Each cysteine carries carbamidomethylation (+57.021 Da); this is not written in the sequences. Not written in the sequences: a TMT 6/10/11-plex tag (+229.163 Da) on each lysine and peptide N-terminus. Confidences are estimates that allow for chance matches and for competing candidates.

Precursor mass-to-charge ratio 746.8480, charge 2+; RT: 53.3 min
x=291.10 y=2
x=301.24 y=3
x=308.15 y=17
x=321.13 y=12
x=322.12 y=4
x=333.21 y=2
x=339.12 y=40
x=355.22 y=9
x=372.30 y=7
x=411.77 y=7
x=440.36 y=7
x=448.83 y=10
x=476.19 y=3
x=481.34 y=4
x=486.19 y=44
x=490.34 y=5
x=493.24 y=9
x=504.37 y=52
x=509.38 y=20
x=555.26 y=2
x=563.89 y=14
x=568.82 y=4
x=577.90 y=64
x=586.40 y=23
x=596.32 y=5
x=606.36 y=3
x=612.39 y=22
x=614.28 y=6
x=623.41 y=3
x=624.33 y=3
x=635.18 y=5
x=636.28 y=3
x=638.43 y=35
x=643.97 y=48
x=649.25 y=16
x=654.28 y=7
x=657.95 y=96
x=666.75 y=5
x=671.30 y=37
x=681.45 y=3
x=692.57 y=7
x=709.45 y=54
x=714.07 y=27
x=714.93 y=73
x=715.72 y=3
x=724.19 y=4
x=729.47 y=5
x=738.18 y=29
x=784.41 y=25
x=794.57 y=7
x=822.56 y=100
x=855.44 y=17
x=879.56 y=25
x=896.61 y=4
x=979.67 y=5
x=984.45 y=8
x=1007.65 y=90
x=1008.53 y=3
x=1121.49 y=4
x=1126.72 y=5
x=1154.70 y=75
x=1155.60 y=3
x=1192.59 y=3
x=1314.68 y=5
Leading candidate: AAHEALGQFCC - almost certain
Mods: only the fixed ones | Chemical formula: C60[13C]4H98N17[15N]O19S2 | Precursor mass error: +0.9 ppm | Share of listed intensity explained: 73% | Backbone bonds with an ion: 10 of 10 | Specificity: one end was not made by the enzyme | Residues the ladder does not order: none
Peak assignments: 339.12 (y2), 486.19 (y3), 614.28 (y4), 671.30 (y5), 784.41 (y6), 855.44 (y7), 984.45 (y8), 1121.49 (y9), 1192.59 (y10), 301.24 (b1), 372.30 (b2), 509.38 (b3), 638.43 (b4), 709.45 (b5), 822.56 (b6), 879.56 (b7), 1007.65 (b8), 504.37 (b8++), 1154.70 (b9), 577.90 (b9++), 1314.68 (b10), 657.95 (b10++), 321.13 (y2-H2O), 596.32 (y4-H2O), 654.28 (y5-NH3), 481.34 (a3), 681.45 (a5), 794.57 (a6), 979.67 (a8), 1126.72 (a9), 355.22 (b5++ or b2-NH3), 738.18 (p-H2O++), 1008.53 (b8 13C), 1155.60 (b9 13C)

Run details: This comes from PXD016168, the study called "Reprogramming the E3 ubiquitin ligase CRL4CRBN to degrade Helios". The sample is from Homo sapiens. The sample: run type: fraction series; strain: Jurkat; material: cells; health: T-cell acute lymphoblastic leukemia cell line; time: 4 hours; tmt channels: vehicle (DMSO) x3, ALV1 1 µM, ALV2 1 µM; fraction: 14. Digest: trypsin. Acquisition: CID on Orbitrap Fusion Lumos. Expect fragment mass errors of up to 0.5 m/z.